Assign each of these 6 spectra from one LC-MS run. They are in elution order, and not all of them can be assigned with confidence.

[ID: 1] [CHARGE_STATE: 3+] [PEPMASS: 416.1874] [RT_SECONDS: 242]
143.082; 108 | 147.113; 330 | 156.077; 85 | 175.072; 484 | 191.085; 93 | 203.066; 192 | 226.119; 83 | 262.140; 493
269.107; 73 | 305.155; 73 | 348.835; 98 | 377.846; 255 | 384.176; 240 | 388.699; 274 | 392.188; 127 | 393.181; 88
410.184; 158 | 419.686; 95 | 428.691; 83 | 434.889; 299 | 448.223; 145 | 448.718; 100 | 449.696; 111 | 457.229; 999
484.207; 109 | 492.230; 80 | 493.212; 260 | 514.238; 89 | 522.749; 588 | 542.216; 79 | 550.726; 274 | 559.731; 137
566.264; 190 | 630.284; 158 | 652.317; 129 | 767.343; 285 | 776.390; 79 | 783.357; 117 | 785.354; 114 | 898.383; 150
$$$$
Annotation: 147.113 is y1 | 262.140 is y2 | 492.230 is y4 | 776.390 is y6 | 388.699 is y6++ | 457.229 is y7++ | 305.155 is y7+++ | 522.749 is y8++ | 348.835 is y8+++ | 566.264 is y9++ | 377.846 is y9+++ | 203.066 is b2 | 428.691 is b7++ | 493.212 is b8++ | 550.726 is b9++ | 448.223 is y7-H2O++ | 448.718 is y7-NH3++ | 514.238 is y8-NH3++ | 419.686 is b7-H2O++ | 484.207 is b8-H2O++ | 542.216 is b9-NH3++ | 175.072 is a2 | 410.184 is p-H2O+++ | 269.107 is int(MH)
Candidate peptides:
1. DSMHRQTEDK, probability 99%

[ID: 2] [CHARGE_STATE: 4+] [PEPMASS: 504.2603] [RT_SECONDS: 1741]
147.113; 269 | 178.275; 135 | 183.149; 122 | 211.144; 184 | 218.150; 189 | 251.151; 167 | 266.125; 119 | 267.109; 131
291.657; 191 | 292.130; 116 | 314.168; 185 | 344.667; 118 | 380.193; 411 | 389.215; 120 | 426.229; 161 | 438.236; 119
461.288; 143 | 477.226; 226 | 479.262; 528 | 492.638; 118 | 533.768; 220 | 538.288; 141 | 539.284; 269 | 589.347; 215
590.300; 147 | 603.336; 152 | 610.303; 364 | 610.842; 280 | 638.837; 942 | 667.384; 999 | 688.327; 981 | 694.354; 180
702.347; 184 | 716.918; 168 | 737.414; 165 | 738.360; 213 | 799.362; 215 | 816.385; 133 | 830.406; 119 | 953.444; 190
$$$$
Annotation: 147.113 is y1 | 389.215 is y3 | 688.327 is y6 | 344.667 is y6++ | 816.385 is y7 | 953.444 is y8 | 477.226 is y8++ | 533.768 is y9++ | 638.837 is y11++ | 426.229 is y11+++ | 380.193 is b3 | 479.262 is b4 | 610.303 is b5 | 738.360 is b6 | 799.362 is y7-NH3 | 694.354 is y12-NH3++ | 183.149 is int(PL-CO) | 211.144 is int(PL) | 251.151 is int(LH) | 266.125 is int(HQ) | 267.109 is int(EH) | 461.288 is int(PLLH) | 589.347 is int(PLLHQ)
Candidate peptides:
1. IEHVMQPLLHQPSDNQK, probability 99%

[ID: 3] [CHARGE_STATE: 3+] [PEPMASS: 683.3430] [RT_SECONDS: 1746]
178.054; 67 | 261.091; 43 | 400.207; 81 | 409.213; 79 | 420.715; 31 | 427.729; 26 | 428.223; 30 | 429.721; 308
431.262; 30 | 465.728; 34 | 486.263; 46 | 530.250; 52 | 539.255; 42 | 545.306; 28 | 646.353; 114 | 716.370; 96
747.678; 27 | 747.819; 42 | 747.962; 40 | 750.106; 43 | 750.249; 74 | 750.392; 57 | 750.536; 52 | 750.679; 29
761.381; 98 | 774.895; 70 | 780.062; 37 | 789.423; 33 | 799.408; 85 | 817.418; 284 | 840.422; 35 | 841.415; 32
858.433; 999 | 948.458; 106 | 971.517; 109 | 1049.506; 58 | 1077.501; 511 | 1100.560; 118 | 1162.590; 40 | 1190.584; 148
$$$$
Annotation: 431.262 is y5 | 545.306 is y6 | 646.353 is y7 | 761.381 is y8 | 858.433 is y9 | 429.721 is y9++ | 971.517 is y10 | 486.263 is y10++ | 1100.560 is y11 | 716.370 is b7 | 817.418 is b8 | 409.213 is b8++ | 948.458 is b9 | 1077.501 is b10 | 539.255 is b10++ | 1190.584 is b11 | 840.422 is y9-H2O | 841.415 is y9-NH3 | 420.715 is y9-H2O++ | 799.408 is b8-H2O | 400.207 is b8-H2O++ | 465.728 is b9-H2O++ | 530.250 is b10-H2O++ | 789.423 is a8 | 1049.506 is a10 | 1162.590 is a11 | 261.091 is int(ME)
Candidate peptides:
1. SVRASTNTMELPDTNGAGVK, probability 90%

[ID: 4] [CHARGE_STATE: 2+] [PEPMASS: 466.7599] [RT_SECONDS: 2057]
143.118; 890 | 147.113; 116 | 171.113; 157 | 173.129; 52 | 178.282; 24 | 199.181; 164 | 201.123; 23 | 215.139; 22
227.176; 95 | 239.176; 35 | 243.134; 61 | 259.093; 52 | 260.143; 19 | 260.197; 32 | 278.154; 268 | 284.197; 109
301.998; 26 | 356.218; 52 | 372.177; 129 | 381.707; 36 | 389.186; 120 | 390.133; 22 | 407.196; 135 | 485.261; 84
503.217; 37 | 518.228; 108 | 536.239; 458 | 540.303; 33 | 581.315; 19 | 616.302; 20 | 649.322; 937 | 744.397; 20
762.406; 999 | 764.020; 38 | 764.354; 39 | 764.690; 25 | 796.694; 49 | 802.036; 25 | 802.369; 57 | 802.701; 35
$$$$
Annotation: 147.113 is y1 | 278.154 is y2 | 407.196 is y3 | 536.239 is y4 | 649.322 is y5 | 762.406 is y6 | 381.707 is y6++ | 171.113 is b2 | 284.197 is b3 | 260.143 is y2-H2O | 389.186 is y3-H2O | 518.228 is y4-H2O | 744.397 is y6-H2O | 143.118 is a2 | 199.181 is int(II-CO) | 215.139 is int(LE-CO) | 227.176 is int(II) | 243.134 is int(LE) | 259.093 is int(EE) | 356.218 is int(ILE) | 372.177 is int(LEE) | 390.133 is int(EEM) | 485.261 is int(ILEE) | 503.217 is int(LEEM)
Candidate peptides:
1. GIILEEMK, probability 99%

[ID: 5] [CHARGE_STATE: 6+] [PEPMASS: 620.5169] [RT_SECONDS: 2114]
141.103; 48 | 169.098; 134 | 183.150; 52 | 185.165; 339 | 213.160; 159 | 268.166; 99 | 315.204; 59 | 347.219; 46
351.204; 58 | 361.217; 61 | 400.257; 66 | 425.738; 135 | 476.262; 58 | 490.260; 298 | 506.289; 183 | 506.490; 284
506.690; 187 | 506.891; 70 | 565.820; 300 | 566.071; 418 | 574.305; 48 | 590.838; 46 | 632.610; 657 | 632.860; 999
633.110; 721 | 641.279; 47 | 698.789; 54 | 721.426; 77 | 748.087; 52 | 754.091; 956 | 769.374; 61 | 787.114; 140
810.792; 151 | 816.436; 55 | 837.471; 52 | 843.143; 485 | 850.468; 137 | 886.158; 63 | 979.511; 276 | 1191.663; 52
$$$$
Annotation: 400.257 is y4 | 315.204 is y6++ | 754.091 is y21+++ | 787.114 is y22+++ | 810.792 is y23+++ | 843.143 is y24+++ | 886.158 is y25+++ | 213.160 is b2 | 1191.663 is b11 | 476.262 is y9-H2O++ | 185.165 is a2 | 268.166 is int(PAV) | 641.279 is int(PADVEE)
Candidate peptides:
1. VLPIKPADVEEPAVPQTPRVASIQGRPQDTKPGVK, probability 60%

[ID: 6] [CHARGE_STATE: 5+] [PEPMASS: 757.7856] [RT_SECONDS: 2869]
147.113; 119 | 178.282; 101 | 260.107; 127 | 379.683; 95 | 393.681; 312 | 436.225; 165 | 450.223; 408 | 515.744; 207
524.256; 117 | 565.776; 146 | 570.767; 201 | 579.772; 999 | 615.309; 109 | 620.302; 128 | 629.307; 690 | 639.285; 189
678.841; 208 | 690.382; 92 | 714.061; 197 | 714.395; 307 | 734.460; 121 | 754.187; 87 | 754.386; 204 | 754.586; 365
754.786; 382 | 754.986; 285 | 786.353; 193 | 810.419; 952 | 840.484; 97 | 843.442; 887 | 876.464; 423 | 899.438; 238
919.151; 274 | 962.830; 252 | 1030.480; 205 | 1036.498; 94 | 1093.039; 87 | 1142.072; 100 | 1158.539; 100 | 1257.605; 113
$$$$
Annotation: 147.113 is y1 | 734.460 is y13++ | 690.382 is y18+++ | 714.061 is y19+++ | 810.419 is y21+++ | 843.442 is y22+++ | 876.464 is y23+++ | 919.151 is y24+++ | 962.830 is y25+++ | 639.285 is b5 | 786.353 is b6 | 393.681 is b6++ | 899.438 is b7 | 450.223 is b7++ | 1030.480 is b8 | 515.744 is b8++ | 1158.539 is b9 | 579.772 is b9++ | 1257.605 is b10 | 629.307 is b10++ | 678.841 is b11++ | 570.767 is b9-H2O++ | 620.302 is b10-H2O++ | 754.187 is p-H2O^5 | 754.386 is p-NH3^5 | 260.107 is int(MQ) | 714.395 is y19+++ isotope | 754.586 is p-NH3^5 isotope | 754.786 is p-NH3^5 2nd isotope | 754.986 is p-NH3^5 3rd isotope
Candidate peptides:
1. ESERHFIMQVVC[Carbamidomethyl]EATQC[Carbamidomethyl]PDTRVRVAALQNLVK, probability 90%

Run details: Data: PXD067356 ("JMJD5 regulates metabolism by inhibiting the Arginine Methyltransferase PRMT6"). The study's record names Homo sapiens and Mus musculus. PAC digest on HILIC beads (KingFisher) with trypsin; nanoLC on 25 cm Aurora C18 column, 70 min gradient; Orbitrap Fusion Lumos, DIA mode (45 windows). Experimental condition: genotype: JMJD5 wild type. Proteolysis was carried out with trypsin. Instrument and fragmentation method: Orbitrap Fusion Lumos, HCD.